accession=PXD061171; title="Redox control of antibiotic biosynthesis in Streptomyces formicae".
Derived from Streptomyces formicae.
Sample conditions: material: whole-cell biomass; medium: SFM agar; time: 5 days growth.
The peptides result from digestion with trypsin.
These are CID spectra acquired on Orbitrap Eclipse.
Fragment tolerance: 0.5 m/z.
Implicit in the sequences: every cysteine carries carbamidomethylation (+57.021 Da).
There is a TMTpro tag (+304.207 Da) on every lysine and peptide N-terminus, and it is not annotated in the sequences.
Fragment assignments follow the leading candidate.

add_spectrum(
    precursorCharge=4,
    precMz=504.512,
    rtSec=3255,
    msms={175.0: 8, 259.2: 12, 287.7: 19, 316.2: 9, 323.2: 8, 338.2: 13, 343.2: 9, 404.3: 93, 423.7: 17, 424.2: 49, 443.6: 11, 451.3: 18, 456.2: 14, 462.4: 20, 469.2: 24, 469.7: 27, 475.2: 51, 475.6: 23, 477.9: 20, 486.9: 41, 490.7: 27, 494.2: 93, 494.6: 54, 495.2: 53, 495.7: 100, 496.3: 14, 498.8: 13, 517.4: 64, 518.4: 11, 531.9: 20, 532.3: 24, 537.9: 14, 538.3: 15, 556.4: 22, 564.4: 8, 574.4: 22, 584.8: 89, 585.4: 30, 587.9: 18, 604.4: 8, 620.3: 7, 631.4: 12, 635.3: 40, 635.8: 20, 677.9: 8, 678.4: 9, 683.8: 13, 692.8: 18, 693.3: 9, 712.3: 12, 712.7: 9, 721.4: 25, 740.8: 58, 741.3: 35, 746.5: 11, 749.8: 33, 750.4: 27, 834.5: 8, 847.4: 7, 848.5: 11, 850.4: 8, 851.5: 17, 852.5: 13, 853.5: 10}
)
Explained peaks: 175.0 [y1 +R]; 475.2 [y3 +YH]; 498.8 [y8^2]; 584.8 [y10^2 +GD]; 635.3 [y11^2 +T]; 692.8 [y12^2 +D]; 721.4 [y13^2 +G]; 749.8 [y14^2 +G]; 404.3 [b1 +V]; 517.4 [b2 +L]; 574.4 [b3 +G]; 631.4 [b4 +G]; 746.5 [b5 +D]; 847.4 [b6 +T]; 424.2 [y11^3 or b6^2]; 556.4 [y9^2 or b3-18]; 518.4 [b2 isotope]
Rank 1: VLGGDTGDVAVDHYHR
Est. probability: 99%
Modifications: only the fixed ones
Elemental formula: C81[13C]7H136N24[15N]2O28
Matched intensity: 35%
Measured neutral mass: 2014.019 Da
Residues whose order the peaks leave open: G7-D8, V9-H13, Y14-H15